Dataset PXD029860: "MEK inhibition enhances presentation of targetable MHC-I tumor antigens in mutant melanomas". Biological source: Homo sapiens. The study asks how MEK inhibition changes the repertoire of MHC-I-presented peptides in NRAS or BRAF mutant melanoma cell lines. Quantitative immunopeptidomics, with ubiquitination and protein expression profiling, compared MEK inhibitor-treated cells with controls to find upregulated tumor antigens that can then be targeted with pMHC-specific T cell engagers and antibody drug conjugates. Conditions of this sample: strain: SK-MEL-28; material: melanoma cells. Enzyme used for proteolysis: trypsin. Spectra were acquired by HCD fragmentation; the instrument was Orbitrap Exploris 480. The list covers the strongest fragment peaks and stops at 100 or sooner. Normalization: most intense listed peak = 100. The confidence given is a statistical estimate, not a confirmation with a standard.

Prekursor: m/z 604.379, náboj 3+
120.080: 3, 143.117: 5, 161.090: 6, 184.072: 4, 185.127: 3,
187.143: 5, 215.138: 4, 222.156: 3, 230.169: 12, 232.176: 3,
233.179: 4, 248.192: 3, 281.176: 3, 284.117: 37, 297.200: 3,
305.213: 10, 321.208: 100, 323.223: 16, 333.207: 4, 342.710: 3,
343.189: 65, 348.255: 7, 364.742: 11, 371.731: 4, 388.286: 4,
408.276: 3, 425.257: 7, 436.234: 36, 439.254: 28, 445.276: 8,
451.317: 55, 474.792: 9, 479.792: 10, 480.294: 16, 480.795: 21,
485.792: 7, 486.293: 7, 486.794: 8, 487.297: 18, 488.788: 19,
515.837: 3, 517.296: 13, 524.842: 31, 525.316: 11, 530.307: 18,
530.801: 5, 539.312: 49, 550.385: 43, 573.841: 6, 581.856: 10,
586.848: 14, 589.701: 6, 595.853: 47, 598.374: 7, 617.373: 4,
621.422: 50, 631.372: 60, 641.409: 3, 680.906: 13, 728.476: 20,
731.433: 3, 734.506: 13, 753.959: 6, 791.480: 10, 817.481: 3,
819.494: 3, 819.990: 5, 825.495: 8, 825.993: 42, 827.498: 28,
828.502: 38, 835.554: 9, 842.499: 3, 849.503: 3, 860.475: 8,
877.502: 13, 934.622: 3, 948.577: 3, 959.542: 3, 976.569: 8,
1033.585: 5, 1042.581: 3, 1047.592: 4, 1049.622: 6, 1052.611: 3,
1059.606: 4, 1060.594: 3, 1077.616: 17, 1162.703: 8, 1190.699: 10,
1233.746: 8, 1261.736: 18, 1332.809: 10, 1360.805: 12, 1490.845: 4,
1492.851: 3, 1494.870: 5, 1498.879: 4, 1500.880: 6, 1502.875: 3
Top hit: [TMTpro]-RVSTEVTLAVK[TMTpro]
Probability: 99%
Other candidates: none found
PTMs: a TMTpro tag on the N-terminus and a TMTpro tag on K11; Molecular formula: C68[13C]14H145N17[15N]4O23; Matched intensity: 45%; Bonds covered: 6 of 10; From protein: Phosphatidylinositol-3-phosphatase SAC1 (SACM1L, Q9NTJ5); Location: 35-45; Taxon: Homo sapiens; Peptide ends: one end was not made by the enzyme; Stretches of unproven order: R1-E5
Annotated peaks: y1 451.32, y2 550.39, y3 621.42, y4 734.51, y5 835.55, y6 934.62, b5 877.50, b5++ 439.25, b6 976.57, b6++ 488.79, b7 1077.62, b7++ 539.31, b8 1190.70, b8++ 595.85, b9 1261.74, b9++ 631.37, b10 1360.81, b10++ 680.91, y9-H2O++ 617.37, y10-H2O 1332.81, b4-NH3 731.43, b5-NH3 860.48, b6-NH3 959.54, b7-H2O 1059.61, b7-NH3 1060.59, b7-H2O++ 530.31, b7-NH3++ 530.80, b8-H2O++ 586.85, a5 849.50, a6 948.58, a7 1049.62, a8 1162.70, a9 1233.75, parent-H2O+++ 598.37, int LA 185.13, int TL-CO 187.14, int TL 215.14, tag ion 305.21